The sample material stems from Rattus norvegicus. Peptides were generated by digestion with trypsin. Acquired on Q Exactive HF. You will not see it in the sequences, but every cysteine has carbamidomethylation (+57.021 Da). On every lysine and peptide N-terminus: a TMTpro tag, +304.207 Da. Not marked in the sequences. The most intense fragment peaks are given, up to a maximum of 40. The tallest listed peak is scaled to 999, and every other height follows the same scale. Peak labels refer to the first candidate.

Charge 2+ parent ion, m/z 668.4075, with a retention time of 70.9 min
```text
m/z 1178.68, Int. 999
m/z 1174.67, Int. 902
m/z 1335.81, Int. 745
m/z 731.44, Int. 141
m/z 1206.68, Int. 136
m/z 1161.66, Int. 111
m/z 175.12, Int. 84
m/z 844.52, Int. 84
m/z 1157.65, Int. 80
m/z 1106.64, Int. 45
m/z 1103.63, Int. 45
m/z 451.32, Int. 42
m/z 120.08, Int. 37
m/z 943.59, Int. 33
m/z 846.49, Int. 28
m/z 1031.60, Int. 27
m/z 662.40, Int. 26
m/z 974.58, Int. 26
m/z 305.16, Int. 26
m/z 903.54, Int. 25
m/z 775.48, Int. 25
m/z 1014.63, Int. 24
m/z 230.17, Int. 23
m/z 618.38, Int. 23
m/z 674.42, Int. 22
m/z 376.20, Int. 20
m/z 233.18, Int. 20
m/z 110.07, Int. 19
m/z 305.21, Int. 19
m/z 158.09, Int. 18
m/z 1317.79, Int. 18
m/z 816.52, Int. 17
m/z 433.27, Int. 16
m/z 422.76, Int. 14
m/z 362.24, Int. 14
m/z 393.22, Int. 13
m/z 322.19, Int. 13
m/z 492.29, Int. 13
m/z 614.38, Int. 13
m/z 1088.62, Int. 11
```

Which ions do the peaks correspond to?
p: 1335.81
b5: 731.44
y1: 175.12
b6: 844.52
imm(F): 120.08
b7: 943.59
y6: 662.40
y9: 974.58
y2-NH3: 305.16
y8: 903.54
y7: 775.48
b8: 1014.63
b4: 674.42
y3-NH3: 376.20
intact tag: 305.21
y1-NH3: 158.09
a6: 816.52
b2: 433.27
b1: 362.24
y3: 393.22
y2: 322.19
y4: 492.29

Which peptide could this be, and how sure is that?
#1 GAQLGLVAFR (confidence 99%)